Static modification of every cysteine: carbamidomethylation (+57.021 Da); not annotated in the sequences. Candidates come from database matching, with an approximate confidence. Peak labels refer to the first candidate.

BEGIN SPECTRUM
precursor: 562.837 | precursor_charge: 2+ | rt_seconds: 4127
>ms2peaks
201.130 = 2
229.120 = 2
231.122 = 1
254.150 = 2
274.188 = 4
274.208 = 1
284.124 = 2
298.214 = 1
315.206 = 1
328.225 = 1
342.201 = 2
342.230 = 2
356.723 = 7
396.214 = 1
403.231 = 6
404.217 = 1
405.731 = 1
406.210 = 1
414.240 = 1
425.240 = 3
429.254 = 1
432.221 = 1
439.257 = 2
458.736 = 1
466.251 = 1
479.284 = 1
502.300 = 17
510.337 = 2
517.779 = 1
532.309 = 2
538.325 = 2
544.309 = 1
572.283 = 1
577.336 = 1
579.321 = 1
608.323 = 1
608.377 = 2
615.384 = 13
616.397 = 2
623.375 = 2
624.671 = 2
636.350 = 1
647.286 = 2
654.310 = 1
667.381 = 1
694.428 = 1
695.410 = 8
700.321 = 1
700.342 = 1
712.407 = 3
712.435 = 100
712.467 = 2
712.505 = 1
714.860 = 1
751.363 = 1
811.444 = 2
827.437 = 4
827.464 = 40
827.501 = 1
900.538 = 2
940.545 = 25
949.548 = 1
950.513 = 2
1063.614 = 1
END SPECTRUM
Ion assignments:
229.120  int LD
274.188  y2
298.214  b3
342.201  int LLD
356.723  y6++
403.231  y3
414.240  y7++
425.240  int DPLV
439.257  int LLDP
502.300  y4
538.325  int PLVEV
615.384  y5
623.375  b6
694.428  y6-H2O
695.410  y6-NH3
712.435  y6
827.464  y7
940.545  y8
Call: ALLDPLVEVR (confidence 99%)
PTMs: none; Theoretical neutral mass: 1123.6601 Da; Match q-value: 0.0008; Measured neutral mass: 1123.659 Da

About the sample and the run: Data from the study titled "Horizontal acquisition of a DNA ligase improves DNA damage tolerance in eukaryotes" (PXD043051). The sample under study is from Adineta vaga. Conditions of this sample: material: whole animal soluble protein extract. Protein digestion was performed with trypsin. Instrument | timsTOF Pro.